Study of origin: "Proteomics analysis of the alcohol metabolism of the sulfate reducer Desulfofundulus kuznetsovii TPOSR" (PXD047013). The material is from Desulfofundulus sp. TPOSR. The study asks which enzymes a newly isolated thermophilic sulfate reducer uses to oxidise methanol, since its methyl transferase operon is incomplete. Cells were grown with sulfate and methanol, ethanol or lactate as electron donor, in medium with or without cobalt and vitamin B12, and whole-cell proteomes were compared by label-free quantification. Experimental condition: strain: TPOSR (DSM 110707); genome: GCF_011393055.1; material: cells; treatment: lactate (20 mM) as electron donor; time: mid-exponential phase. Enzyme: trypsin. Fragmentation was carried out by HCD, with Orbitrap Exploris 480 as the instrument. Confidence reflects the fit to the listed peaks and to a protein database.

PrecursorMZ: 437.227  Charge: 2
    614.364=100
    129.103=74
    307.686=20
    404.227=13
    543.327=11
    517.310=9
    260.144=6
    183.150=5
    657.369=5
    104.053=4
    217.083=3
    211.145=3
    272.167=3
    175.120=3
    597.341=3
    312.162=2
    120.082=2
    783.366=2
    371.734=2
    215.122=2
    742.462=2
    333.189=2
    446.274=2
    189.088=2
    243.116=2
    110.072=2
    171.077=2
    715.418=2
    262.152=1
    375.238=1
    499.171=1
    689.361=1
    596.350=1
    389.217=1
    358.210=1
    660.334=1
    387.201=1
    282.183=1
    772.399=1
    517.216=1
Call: TDNPAISR
Est. probability: 90%
Other possibilities: nothing close
Mods: none
Chemical formula: C35H60N12O14
Matched intensity: 11%
Backbone bonds with an ion: 7 of 7
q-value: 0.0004
Protein: Acetolactate synthase small subunit (SAMN02745219_01103, A0A1M6E5A2)
Location: 38-45
Order not fixed by the main ion series: none
Annotation:
543.33: y5+
657.37: y6+
217.08: b2+
272.17: y5++
175.12: y1+
446.27: y4+
189.09: a2+
262.15: y2+
375.24: y3+
358.21: y3-NH3+
772.40: y7+